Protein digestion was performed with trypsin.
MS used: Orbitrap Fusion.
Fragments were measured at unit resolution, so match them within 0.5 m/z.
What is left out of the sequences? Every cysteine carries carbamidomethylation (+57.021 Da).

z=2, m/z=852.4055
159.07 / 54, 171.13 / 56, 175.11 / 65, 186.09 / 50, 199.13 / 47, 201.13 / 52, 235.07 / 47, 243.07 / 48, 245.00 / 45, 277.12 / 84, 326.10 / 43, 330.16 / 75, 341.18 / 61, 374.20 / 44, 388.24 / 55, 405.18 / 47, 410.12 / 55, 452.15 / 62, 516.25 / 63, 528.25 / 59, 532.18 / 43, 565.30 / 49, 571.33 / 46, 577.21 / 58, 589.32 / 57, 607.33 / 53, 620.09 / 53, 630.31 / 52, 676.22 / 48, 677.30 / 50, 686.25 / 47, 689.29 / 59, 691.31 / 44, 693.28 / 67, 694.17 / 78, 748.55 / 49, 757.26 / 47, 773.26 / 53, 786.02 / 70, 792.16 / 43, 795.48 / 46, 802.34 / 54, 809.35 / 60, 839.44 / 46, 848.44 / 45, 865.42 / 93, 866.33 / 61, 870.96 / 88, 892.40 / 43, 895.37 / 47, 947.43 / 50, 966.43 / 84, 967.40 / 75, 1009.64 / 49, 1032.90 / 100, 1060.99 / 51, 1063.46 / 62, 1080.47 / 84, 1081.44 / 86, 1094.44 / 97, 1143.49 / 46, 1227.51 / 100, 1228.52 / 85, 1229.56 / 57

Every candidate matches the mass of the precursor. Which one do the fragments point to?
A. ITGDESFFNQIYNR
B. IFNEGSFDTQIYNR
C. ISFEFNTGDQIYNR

Select C (ISFEFNTGDQIYNR). Ion types: b and y; matched: 6 for A, 6 for B and 11 for C.

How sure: 99%
Explained peaks: {"1227.51": "y10", "865.42": "y7", "1228.52": "y10 13C", "1080.47": "y9", "966.43": "y8", "330.16": "b3-H2O", "693.28": "y5", "175.11": "y1", "452.15": "y3", "866.33": "y7 13C", "201.13": "b2", "565.30": "y4", "839.44": "b7"}